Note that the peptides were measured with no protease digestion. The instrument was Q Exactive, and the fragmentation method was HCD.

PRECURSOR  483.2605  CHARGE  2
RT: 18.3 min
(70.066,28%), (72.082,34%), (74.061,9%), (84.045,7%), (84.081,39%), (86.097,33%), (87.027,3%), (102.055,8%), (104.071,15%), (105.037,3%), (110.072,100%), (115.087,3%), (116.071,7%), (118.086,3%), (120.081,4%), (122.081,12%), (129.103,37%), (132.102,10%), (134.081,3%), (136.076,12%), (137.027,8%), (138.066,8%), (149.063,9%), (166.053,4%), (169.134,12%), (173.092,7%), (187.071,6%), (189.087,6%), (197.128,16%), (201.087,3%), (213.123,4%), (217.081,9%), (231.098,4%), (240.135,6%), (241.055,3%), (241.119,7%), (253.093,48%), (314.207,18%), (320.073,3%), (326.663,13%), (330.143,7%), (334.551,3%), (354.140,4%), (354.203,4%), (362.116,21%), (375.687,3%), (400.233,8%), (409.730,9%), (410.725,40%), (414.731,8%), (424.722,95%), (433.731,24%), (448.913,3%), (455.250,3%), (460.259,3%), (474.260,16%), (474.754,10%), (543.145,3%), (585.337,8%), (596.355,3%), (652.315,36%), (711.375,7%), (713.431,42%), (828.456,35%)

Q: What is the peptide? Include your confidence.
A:
#1 HDKRDPVV, probability 98%

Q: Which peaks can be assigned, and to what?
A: {"immonium H": 110.07, "b7^2": 424.72, "b2": 253.09, "y6": 713.43, "immonium K-NH3": 84.08, "b5": 652.32, "y7": 828.46, "immonium V": 72.08, "immonium P": 70.07, "y3": 314.21, "PV internal": 197.13, "precursor-H2O^2": 474.26, "b5^2": 326.66, "PV-CO internal": 169.13, "y7^2": 414.73, "y5": 585.34, "DKR internal": 400.23, "y1": 118.09}

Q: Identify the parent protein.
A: Vacuolar protein sorting-associated protein VTA1 homolog (VTA1, Q9NP79), residues 27 to 34.

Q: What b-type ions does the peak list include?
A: b2, b5 and b7.